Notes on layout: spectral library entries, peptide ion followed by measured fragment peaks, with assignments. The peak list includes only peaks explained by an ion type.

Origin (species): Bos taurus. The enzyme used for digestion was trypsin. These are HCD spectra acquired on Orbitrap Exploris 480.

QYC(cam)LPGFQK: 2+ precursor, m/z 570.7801
120.081 <100%> <immonium F>
129.102 <20%> <y1-H2O>
130.086 <8%> <y1-NH3>
133.043 <35%> <immonium C(cam)>
136.076 <15%> <immonium Y>
147.113 <10%> <y1>
240.134 <5%> <y4++>
257.161 <7%> <y2-H2O>
258.145 <10%> <y2-NH3>
274.119 <8%> <b2-H2O>
275.103 <8%> <b2-NH3>
275.171 <5%> <y2>
292.129 <8%> <b2>
302.150 <8%> <internal PGF>
422.239 <4%> <y3>
430.207 <12%> <internal PGFQ>
434.149 <10%> <b3-H2O>
435.132 <20%> <b3-NH3>
452.158 <4%> <b3>
479.262 <6%> <y4>
506.752 <6%> <y8++>
547.233 <8%> <b4-H2O>
559.289 <4%> <y5-NH3>
561.772 <8%> <prec-H2O++>
576.314 <62%> <y5>
689.399 <9%> <y6>
701.306 <7%> <b6-H2O>
848.377 <5%> <b7-H2O>
849.435 <8%> <y7>
Conf.: 99%

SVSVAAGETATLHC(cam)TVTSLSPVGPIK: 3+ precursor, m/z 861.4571
110.071 <22%> <immonium H>
129.102 <26%> <y1-H2O>
143.082 <9%> <internal AA>
143.118 <8%> <internal VA-CO>
147.113 <15%> <y1>
159.113 <100%> <a2>
169.134 <10%> <internal PV-CO>
171.113 <9%> <internal VA>
183.149 <8%> <internal PI-CO>
187.108 <56%> <b2>
197.129 <11%> <internal PV>
201.124 <10%> <internal TV>
211.144 <9%> <internal PI>
256.129 <32%> <b3-H2O>
258.145 <15%> <internal SVA>
274.139 <21%> <b3>
355.197 <18%> <b4-H2O>
357.250 <13%> <y3>
414.271 <25%> <y4>
426.234 <11%> <b5-H2O>
444.246 <30%> <b5>
610.393 <32%> <y6>
697.422 <22%> <y7>
941.510 <8%> <y18++>
998.590 <16%> <y10>
1034.541 <37%> <y20++>
1070.064 <28%> <y21++>
1105.574 <49%> <y22++>
1358.740 <28%> <y13>
1495.797 <21%> <y14>
Conf.: 99%

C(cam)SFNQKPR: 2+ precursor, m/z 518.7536
120.081 <61%> <immonium F>
133.043 <72%> <a1>
158.092 <19%> <y1-NH3>
175.119 <100%> <y1>
220.075 <55%> <a2>
230.059 <15%> <b2-H2O>
248.070 <42%> <b2>
272.172 <80%> <y2>
377.127 <21%> <b3-H2O>
395.137 <16%> <b3>
400.266 <32%> <y3>
509.746 <16%> <prec-H2O++>
510.243 <21%> <prec-NH3++>
528.324 <42%> <y4>
625.341 <29%> <y5-NH3>
642.368 <89%> <y5>
772.409 <22%> <y6-NH3>
789.436 <98%> <y6>
876.468 <51%> <y7>
Conf.: 99%